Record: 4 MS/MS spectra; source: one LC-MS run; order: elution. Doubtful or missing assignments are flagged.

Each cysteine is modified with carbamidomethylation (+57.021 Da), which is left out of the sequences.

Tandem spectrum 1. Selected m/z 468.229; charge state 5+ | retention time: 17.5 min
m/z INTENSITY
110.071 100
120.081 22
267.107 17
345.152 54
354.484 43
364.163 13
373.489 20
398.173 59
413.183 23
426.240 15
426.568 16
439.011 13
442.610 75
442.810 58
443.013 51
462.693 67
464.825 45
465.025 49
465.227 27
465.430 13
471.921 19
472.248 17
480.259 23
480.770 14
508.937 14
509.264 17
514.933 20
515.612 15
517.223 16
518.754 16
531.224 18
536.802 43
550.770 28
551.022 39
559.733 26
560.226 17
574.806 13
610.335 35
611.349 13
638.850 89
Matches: {"HEERQDEHGFISREFHRK": "90%"}
Identified fragments: 110.071: imm H, 120.081: imm F, 267.107: b2+, 354.484: b8+++, 373.489: b9+++, 398.173: b6++, 426.240: y10+++, 462.693: b7++, 464.825: precursor-NH3^5, 465.025: precursor-NH3^5 iso1, 465.227: precursor-NH3^5 iso2, 465.430: precursor-NH3^5 iso3, 471.921: y11+++, 480.259: y7++, 514.933: y12+++, 531.224: b8++, 536.802: y8++, 559.733: b9++, 610.335: y9++, 638.850: y10++

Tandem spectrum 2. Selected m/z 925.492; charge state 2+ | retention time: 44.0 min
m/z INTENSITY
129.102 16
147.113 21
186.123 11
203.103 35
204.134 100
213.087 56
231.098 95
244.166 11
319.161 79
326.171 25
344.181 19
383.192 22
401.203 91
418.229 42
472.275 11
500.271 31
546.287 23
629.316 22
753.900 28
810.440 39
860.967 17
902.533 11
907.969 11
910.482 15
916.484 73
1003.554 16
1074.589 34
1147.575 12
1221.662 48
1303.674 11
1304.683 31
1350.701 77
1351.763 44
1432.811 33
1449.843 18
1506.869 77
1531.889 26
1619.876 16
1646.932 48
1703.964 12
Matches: {"[+42.0106]-STIGVEFATRSIQVDGK": "99%"}
Identified fragments: 129.102: y1-H2O+, 147.113: y1+, 186.123: y2-H2O+, 203.103: a2+, 204.134: y2+, 213.087: b2-H2O+, 231.098: b2+, 319.161: y3+, 326.171: b3-H2O+, 344.181: b3+, 383.192: b4-H2O+, 401.203: b4+, 418.229: y4+, 472.275: a5+, 500.271: b5+, 546.287: y5+, 629.316: b6+, 753.900: y14++, 810.440: y15++, 860.967: y16++, 916.484: precursor-H2O++, 1003.554: y9+, 1074.589: y10+, 1221.662: y11+, 1304.683: b12+, 1350.701: y12+, 1619.876: y15+

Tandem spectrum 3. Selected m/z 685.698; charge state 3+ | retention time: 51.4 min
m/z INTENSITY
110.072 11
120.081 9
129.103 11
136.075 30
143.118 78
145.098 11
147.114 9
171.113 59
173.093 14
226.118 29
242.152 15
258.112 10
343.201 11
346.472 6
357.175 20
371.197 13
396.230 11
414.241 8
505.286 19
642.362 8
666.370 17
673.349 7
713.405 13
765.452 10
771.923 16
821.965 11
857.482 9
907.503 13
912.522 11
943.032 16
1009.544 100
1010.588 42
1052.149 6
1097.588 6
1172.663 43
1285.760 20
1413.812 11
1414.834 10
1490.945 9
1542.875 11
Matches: {"AVATAVEQIYPFVFESRK": "90%"}
Identified fragments: 120.081: imm F, 129.103: y1-H2O+, 136.075: imm Y, 143.118: a2+, 145.098: internal AT-CO, 147.114: y1+, 171.113: b2+, 173.093: internal AT, 242.152: b3+, 258.112: internal EQ, 343.201: b4+, 371.197: internal EQI, 396.230: b5-H2O+, 414.241: b5+, 505.286: y8++, 642.362: b7+, 666.370: y5+, 771.923: y12++, 907.503: y15++, 1009.544: y8+

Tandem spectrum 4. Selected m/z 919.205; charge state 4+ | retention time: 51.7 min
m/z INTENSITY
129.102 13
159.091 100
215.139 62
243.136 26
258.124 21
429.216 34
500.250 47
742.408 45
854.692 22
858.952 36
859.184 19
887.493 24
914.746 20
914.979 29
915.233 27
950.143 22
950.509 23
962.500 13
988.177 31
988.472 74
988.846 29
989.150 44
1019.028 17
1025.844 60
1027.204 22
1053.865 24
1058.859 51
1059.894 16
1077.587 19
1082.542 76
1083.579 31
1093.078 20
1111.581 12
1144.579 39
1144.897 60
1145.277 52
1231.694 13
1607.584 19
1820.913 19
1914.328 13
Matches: {"ELWAVLN[+0.9840]GWRQHFISFDTDRSGTVDPQELQK": "50%", "ELWAVLNGWRQ[+0.9840]HFISFDTDRSGTVDPQELQK": "5%"}
Identified fragments (best match): 129.102: y1-H2O+, 159.091: imm W, 215.139: a2+, 243.136: b2+, 258.124: internal WA, 429.216: b3+, 500.250: b4+, 742.408: y6+, 1025.844: y26+++, 1058.859: y27+++, 1082.542: y28+++, 1144.579: y29+++, 1820.913: b15-H2O+

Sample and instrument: The material is from Homo sapiens. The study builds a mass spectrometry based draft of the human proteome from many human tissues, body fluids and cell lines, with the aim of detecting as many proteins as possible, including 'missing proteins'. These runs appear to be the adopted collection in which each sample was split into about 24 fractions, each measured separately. Digestion was done with trypsin. Fragmentation technique: HCD.